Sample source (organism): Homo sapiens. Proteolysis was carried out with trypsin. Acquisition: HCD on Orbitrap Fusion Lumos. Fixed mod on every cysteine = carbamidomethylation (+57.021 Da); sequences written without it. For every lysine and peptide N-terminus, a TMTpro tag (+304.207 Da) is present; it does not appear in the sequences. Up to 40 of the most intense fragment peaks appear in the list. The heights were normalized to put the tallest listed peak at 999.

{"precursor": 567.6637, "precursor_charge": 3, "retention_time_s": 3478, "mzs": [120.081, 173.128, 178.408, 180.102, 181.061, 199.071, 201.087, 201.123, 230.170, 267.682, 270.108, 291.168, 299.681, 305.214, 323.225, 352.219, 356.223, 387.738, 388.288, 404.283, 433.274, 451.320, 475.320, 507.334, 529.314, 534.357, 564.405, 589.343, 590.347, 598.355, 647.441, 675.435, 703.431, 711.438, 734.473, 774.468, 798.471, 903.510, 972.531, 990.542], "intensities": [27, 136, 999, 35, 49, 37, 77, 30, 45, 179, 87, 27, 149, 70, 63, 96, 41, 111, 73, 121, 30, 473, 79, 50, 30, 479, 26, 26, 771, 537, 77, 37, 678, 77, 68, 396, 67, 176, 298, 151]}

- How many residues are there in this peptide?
  Residue count: 10.

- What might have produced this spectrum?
  VADLAESIM(ox)K
How sure: 99%
Other candidates: none in contention

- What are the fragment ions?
  590.347  b3
703.431  b4
598.355  y2
534.357  y2-CH4SO
451.320  y1
774.468  b5
972.531  b7-H2O
267.682  y2-CH4SO++
903.510  b6
990.542  b7
299.681  y2++
173.128  int SI-CO
404.283  b1
475.320  b2
647.441  y3-CH4SO
201.087  int AE
711.438  y3
305.214  cleaved tag
734.473  y4-CH4SO
798.471  y4
356.223  y3++
675.435  a4
201.123  int SI
291.168  y2-NH3++

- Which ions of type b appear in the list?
  b1, b2, b3, b4, b5, b6 and b7.

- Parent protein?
  L-lactate dehydrogenase A chain (LDHA, P00338), residues 256 to 265.

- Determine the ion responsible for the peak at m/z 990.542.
  mz=990.542; ion=b7; description=the first 7 residues (VADLAES), charge 1+